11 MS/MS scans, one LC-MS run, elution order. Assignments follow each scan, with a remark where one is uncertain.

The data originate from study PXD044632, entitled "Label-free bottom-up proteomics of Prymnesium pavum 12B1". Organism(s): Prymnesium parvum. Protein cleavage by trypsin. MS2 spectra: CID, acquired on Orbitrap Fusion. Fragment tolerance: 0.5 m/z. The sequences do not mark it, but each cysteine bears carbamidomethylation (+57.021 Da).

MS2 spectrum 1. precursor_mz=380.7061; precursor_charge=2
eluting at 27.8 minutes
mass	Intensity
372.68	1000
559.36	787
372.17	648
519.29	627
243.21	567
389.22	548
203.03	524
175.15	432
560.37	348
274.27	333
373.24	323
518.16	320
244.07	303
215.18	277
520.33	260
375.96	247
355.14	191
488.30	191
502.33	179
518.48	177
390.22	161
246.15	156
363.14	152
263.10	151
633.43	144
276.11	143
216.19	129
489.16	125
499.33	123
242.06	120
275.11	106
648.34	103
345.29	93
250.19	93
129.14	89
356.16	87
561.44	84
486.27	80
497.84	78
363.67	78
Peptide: unidentified

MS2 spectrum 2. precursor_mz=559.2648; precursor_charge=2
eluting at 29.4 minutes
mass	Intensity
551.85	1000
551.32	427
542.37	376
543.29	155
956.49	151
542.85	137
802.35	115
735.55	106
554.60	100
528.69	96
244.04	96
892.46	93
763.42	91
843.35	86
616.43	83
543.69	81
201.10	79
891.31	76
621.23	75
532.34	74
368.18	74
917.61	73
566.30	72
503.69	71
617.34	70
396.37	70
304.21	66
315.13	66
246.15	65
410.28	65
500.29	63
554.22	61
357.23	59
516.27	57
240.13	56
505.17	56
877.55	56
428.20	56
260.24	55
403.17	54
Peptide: no confident match

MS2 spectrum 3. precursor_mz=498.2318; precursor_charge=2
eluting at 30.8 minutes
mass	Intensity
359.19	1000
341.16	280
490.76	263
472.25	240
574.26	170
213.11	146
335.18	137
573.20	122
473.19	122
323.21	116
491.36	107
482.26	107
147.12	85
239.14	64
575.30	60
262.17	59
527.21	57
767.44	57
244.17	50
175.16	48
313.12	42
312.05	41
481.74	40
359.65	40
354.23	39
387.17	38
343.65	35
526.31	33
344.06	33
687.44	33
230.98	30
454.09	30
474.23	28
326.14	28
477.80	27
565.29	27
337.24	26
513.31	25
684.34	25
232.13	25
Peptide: not identified

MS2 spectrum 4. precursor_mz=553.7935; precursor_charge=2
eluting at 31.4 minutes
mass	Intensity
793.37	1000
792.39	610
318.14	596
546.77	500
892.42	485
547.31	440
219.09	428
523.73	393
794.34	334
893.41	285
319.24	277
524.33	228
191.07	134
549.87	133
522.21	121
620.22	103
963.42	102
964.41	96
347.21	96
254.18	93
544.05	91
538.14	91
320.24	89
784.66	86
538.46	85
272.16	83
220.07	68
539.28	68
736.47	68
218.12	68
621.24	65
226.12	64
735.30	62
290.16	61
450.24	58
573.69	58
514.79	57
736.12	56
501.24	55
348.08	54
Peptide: unknown

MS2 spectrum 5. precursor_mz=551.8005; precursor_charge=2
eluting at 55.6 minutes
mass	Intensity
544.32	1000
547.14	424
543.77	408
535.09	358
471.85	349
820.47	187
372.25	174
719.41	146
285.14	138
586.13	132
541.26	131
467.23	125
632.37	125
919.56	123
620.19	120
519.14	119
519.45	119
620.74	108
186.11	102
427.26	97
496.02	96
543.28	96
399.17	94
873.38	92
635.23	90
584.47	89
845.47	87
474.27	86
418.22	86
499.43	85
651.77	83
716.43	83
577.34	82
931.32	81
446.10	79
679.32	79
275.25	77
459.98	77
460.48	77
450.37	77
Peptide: unidentified

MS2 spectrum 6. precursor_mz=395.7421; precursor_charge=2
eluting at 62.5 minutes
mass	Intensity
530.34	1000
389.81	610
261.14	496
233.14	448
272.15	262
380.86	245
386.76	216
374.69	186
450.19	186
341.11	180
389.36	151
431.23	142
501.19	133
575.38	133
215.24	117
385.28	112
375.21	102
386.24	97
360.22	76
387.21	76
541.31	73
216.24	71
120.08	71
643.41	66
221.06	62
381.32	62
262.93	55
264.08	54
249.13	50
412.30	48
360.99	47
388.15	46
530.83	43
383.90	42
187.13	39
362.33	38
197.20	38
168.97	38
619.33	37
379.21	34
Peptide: no reliable match

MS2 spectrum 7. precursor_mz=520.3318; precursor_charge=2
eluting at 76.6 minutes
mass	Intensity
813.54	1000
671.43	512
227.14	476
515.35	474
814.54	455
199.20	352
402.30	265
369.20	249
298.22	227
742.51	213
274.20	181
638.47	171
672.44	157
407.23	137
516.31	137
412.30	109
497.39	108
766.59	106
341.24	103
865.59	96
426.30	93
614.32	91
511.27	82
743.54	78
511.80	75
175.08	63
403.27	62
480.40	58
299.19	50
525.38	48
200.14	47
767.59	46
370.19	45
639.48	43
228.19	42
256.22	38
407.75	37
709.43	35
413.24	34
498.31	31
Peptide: none found

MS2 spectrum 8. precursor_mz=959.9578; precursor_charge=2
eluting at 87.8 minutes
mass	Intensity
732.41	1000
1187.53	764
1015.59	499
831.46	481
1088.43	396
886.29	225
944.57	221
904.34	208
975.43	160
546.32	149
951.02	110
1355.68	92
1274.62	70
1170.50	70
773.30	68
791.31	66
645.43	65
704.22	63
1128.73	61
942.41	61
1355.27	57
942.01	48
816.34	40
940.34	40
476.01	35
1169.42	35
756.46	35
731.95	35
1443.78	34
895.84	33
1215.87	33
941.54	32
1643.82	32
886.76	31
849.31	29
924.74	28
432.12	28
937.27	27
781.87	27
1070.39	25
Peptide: unknown

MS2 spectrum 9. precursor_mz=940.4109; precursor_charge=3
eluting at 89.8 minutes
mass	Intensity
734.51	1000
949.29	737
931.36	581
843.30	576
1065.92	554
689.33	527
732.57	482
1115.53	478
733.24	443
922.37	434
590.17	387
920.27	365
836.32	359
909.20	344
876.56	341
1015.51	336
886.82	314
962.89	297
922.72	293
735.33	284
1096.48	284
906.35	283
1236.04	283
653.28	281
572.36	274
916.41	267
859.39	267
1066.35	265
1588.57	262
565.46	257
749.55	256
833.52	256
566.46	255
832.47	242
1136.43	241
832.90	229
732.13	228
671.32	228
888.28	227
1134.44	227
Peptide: no confident match

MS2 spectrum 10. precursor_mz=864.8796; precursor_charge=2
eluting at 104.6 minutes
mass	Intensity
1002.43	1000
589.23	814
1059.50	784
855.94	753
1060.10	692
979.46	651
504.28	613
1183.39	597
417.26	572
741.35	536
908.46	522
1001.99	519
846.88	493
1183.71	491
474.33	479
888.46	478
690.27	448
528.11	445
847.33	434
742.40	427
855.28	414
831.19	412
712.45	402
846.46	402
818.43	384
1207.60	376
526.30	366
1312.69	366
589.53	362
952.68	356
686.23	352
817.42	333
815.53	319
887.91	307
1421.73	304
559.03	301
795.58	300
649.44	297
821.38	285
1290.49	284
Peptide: no peptide assigned

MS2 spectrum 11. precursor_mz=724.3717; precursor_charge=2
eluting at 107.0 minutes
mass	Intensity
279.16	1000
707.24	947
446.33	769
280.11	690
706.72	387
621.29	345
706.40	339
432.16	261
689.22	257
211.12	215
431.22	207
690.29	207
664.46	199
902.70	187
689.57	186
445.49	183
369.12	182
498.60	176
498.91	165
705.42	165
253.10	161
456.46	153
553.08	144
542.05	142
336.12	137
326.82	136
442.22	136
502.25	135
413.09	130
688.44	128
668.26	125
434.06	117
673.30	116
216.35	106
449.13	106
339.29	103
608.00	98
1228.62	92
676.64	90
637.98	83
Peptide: no reliable match